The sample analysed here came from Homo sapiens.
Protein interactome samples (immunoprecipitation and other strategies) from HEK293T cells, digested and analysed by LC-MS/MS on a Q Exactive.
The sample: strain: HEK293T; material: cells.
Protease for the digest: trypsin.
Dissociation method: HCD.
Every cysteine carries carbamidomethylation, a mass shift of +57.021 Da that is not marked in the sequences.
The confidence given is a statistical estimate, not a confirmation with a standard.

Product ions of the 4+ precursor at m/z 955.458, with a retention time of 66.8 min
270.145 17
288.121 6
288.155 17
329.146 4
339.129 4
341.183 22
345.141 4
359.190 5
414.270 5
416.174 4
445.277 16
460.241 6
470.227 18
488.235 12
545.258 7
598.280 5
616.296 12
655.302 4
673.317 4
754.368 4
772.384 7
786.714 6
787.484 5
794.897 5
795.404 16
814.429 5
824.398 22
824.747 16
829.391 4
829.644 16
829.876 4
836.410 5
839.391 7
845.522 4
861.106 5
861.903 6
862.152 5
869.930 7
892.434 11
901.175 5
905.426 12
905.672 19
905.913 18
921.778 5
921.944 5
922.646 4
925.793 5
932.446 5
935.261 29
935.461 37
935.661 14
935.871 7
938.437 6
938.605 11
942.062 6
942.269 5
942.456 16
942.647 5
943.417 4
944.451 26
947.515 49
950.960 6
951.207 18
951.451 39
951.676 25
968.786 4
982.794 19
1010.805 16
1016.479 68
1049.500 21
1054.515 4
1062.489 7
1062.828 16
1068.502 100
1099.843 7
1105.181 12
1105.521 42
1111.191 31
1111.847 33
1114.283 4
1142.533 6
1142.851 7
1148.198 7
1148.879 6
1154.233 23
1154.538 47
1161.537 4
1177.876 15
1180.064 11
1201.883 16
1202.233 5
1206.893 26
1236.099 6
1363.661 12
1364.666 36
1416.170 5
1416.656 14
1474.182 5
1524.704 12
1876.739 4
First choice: SLSAEQGVTDGTSDIPERGNTDKEDNAEDKVDGLQK
Certainty: 90%
Elemental formula: C154H252N46O67; Calculated mass: 3817.7726 Da; Intensity explained: 45%; Backbone bonds with an ion: 16 of 35; Taxon: Homo sapiens; Order not shown by the fragments: S1-L2, G11-D14, E17-G19, N20-D22, E24-D32, G33-K36
Interpreted peaks: 445.277 [y4] | 794.897 [y14^2] | 754.368 [y20^3] | 786.714 [y21^3] | 1236.099 [y22^2] | 824.398 [y22^3] | 1416.170 [y26^2] | 944.451 [y26^3] | 982.794 [y27^3] | 1016.479 [y28^3] | 1049.500 [y29^3] | 1068.502 [y30^3] | 1111.191 [y31^3] | 1177.876 [y33^3] | 1206.893 [y34^3] | 905.426 [y34^4] | 288.155 [b3] | 359.190 [b4] | 488.235 [b5] | 616.296 [b6] | 673.317 [b7] | 772.384 [b8] | 950.960 [b19^2] | 1180.064 [b23^2] | 951.451 [y17-17^2] | 270.145 [b3-18] | 341.183 [b4-18] | 470.227 [b5-18] | 598.280 [b6-18] | 655.302 [b7-18] | 460.241 [a5] | 951.207 [prec-17^4] | 288.121 [int SAE] | 329.146 [int AEQ] | 905.672 [y34^4+i]